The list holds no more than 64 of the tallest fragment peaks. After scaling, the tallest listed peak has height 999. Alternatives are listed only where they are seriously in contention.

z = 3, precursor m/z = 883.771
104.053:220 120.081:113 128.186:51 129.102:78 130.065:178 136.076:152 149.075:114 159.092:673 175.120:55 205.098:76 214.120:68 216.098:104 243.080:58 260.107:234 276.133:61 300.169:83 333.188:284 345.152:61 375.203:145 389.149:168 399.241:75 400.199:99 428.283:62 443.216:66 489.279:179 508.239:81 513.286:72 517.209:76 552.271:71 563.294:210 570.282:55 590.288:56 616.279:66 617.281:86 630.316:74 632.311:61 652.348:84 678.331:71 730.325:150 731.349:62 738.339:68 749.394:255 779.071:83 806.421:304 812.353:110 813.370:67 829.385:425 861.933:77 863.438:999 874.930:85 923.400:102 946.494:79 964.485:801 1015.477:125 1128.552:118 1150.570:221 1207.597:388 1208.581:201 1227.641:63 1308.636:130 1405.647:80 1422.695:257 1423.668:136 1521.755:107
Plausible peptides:
1. MQEAGVNVWLVNTGWTGGPYGVGTR (confidence 0.99)
Elemental formula: C118H177N33O35S
Calculated mass: 2648.2806 Da
Bonds covered: 20 of 24
Species: Cellulophaga lytica
Neutral mass: 2648.291 Da
Peaks accounted for: 863.438 y(9), 964.485 y(10), 159.092 W immonium, 829.385 b(8), 1207.597 y(12), 806.421 y(8), 333.188 y(3), 1422.695 y(14), 749.394 y(7), 260.107 b(2), 1150.570 y(11), 104.053 M immonium, 489.279 y(5), 389.149 b(3), 136.076 Y immonium, 730.325 b(7), 375.203 y(7)++, 1308.636 y(13), 1015.477 b(9), 1128.552 b(10), 812.353 b(8)-NH3, 1521.755 y(15), 216.098 internal NT, 400.199 internal NVW, 652.348 y(6), 1405.647 y(14)-NH3, 517.209 b(5), 399.241 internal VWL, 513.286 internal NVWL, 214.120 internal VN, 616.279 b(6), 1227.641 b(11), 243.080 b(2)-NH3, 175.120 y(1)

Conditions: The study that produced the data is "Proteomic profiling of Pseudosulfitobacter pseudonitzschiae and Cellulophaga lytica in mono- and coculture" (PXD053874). Species listed for the study: Cellulophaga lytica and Pseudosulfitobacter pseudonitzschiae. Recorded for this sample: material: cells from agar colonies; medium: RMAR agar (1.2% agar). Enzyme used for proteolysis: trypsin. The mass spectrometer used was Orbitrap Exploris 480, with HCD as the fragmentation method.